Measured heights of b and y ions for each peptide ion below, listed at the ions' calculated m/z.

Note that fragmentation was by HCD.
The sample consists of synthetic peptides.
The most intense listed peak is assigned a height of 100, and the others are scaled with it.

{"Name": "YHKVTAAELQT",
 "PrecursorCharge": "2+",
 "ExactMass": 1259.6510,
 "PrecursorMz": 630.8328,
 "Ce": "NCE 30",
 "mzs": [120.066, 248.124, 301.130, 361.208, 386.211, 429.224, 450.732, 507.274, 528.293, 549.301, 571.304, 629.341, 700.378, 771.415, 900.457, 960.536, 1013.541, 1141.600],
 "intensities": [17, 64, 86, 12, 12, 14, 68, 89, 26, 7, 66, 13, 18, 29, 100, 18, 87, 4],
 "ann": ["y1", "y2", "b2", "y3", "b7++", "b3", "b8++", "b9++", "b4", "y10++", "b10++", "b5", "b6", "b7", "b8", "y9", "b9", "b10"]}

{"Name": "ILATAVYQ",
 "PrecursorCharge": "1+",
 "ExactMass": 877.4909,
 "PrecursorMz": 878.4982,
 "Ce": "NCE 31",
 "mzs": [147.076, 227.175, 298.213, 310.140, 399.260, 470.297, 569.366],
 "intensities": [49, 44, 40, 100, 37, 55, 44],
 "ann": ["y1", "b2", "b3", "y2", "b4", "b5", "b6"]}

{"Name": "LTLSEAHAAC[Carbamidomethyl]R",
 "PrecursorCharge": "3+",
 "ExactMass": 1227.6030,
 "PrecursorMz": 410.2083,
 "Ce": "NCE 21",
 "mzs": [215.139, 307.645, 343.164, 406.187, 407.685, 451.201, 477.224, 507.743, 558.267, 614.283, 685.320, 814.362, 901.394],
 "intensities": [18, 4, 6, 3, 5, 33, 7, 100, 61, 5, 3, 2, 3],
 "ann": ["b2", "y5++", "y6++", "y3", "y7++", "y8++", "y4", "y9++", "y10++", "y5", "y6", "y7", "y8"]}

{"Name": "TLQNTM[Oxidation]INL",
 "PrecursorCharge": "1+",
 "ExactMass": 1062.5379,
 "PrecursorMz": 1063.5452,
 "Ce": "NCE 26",
 "mzs": [215.139, 246.145, 343.198, 359.229, 457.241, 506.264, 558.288, 607.312, 705.324, 721.355, 818.408, 849.413, 932.451, 962.498],
 "intensities": [4, 5, 12, 9, 27, 34, 54, 31, 91, 25, 100, 45, 40, 4],
 "ann": ["b2", "y2", "b3", "y3", "b4", "y4", "b5", "y5", "b6", "y6", "b7", "y7", "b8", "y8"]}

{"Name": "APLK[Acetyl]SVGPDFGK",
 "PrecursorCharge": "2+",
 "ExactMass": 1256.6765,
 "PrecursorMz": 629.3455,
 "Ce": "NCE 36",
 "mzs": [147.113, 169.097, 204.134, 282.181, 351.203, 452.287, 466.230, 488.759, 539.319, 563.282, 593.827, 620.304, 638.387, 695.409, 719.372, 806.404, 907.488, 976.510, 1089.594, 1186.647],
 "intensities": [20, 55, 44, 11, 67, 26, 8, 5, 7, 40, 37, 100, 4, 5, 37, 97, 8, 62, 27, 1],
 "ann": ["y1", "b2", "y2", "b3", "y3", "b4", "y4", "y9++", "b5", "y5", "y11++", "y6", "b6", "b7", "y7", "y8", "b9", "y9", "y10", "y11"]}

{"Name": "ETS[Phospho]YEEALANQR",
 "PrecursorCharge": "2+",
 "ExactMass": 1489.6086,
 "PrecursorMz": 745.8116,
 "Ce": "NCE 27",
 "mzs": [175.119, 231.098, 303.178, 398.096, 417.220, 488.258, 601.342, 672.379, 681.290, 690.202, 801.421, 819.244, 930.464, 1093.527, 1260.526],
 "intensities": [10, 8, 11, 6, 43, 100, 71, 81, 4, 4, 100, 4, 68, 13, 10],
 "ann": ["y1", "b2", "y2", "b3", "y3", "y4", "y5", "y6", "y11++", "b5", "y7", "b6", "y8", "y9", "y10"]}

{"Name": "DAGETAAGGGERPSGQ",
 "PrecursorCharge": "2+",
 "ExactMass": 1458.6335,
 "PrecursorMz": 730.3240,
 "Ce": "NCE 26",
 "mzs": [147.076, 187.071, 204.098, 244.093, 373.135, 388.183, 458.218, 474.183, 493.736, 544.284, 545.220, 608.781, 616.257, 628.779, 637.292, 673.279, 787.369, 844.391, 915.428, 986.465, 1072.465, 1087.513, 1256.550, 1273.577, 1313.572],
 "intensities": [3, 18, 3, 10, 17, 18, 1, 15, 1, 12, 23, 2, 20, 2, 9, 6, 27, 100, 74, 39, 14, 33, 1, 2, 2],
 "ann": ["y1", "b2", "y2", "b3", "b4", "y4", "y10++", "b5", "y11++", "y5", "b6", "y13++", "b7", "b14++", "y14++", "b8", "y8", "y9", "y10", "y11", "b12", "y12", "b14", "y14", "b15"]}